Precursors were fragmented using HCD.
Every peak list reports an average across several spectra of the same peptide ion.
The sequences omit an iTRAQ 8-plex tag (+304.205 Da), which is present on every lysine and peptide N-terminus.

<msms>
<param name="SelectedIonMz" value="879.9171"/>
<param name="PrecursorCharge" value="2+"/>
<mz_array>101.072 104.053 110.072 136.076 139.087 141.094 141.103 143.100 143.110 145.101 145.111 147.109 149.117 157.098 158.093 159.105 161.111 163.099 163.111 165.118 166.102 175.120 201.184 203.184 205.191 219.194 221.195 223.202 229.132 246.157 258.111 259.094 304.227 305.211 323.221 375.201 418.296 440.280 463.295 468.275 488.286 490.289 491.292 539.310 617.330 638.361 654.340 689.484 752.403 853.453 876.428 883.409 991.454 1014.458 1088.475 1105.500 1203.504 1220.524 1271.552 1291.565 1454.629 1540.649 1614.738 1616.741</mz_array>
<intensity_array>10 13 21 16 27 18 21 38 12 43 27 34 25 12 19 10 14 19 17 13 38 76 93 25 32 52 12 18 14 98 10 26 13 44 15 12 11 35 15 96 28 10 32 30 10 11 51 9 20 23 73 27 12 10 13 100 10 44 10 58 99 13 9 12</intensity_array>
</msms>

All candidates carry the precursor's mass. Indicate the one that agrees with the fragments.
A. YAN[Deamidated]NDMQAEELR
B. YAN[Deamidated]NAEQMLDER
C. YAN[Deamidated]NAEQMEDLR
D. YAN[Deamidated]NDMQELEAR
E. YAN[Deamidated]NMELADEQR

Option D. Looking at matched b and y ions, we get 12 for A, 8 for B, 8 for C, 16 for D and 8 for E.

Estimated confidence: 0.99
Identified fragments: 175.12 (y1 +R) | 246.16 (y2 +A) | 375.20 (y3 +E) | 488.29 (y4 +L) | 617.33 (y5 +E) | 876.43 (y7 +MQ) | 991.45 (y8 +D) | 1105.50 (y9 +N) | 1220.52 (y10 +N[Deamidated]) | 1291.57 (y11 +A) | 468.28 (b1 +Y) | 539.31 (b2 +A) | 654.34 (b3 +N[Deamidated]) | 883.41 (b5 +ND) | 1014.46 (b6 +M) | 1271.55 (b8 +QE) | 158.09 (y1-NH3) | 229.13 (y2-NH3) | 1088.48 (y9-NH3) | 1203.50 (y10-NH3) | 440.28 (a1) | 258.11 (int QE) | 101.07 (Imm-Q) | 104.05 (Imm-M) | 136.08 (Imm-Y) | 305.21 (tag ion)